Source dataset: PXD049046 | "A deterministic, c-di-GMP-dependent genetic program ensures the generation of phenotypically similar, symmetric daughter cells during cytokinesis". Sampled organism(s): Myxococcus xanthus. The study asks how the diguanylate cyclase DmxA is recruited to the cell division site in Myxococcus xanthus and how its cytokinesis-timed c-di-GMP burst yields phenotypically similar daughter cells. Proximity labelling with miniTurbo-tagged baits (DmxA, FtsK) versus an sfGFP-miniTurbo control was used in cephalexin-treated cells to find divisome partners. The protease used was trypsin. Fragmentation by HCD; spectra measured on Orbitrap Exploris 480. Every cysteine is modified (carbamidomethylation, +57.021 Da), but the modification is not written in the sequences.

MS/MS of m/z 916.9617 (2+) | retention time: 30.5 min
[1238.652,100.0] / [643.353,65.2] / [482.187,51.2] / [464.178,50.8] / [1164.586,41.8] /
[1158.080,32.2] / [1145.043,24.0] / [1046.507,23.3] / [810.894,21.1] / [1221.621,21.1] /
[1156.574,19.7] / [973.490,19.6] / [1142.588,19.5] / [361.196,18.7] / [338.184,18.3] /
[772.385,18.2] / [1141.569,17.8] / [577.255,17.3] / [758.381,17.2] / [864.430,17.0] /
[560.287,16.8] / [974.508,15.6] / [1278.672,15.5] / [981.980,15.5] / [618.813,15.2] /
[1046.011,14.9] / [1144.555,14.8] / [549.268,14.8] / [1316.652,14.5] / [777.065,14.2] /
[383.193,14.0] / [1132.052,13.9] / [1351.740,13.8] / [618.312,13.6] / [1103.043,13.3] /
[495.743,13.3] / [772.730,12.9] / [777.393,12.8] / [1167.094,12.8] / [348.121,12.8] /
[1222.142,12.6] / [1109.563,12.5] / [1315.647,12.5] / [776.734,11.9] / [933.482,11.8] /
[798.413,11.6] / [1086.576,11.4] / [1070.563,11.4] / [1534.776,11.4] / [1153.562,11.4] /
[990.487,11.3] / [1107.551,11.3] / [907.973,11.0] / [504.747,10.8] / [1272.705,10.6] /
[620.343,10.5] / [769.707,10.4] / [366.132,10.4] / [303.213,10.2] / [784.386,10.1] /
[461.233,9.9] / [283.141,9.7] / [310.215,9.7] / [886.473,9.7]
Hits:
  FGVDVSSPAINWPNAMK: 60%
  something unlisted: 40%
Ions assigned:
560.287 → y5
973.490 → b10
1141.569 → y10
1315.647 → y12
1316.652 → y12 isotope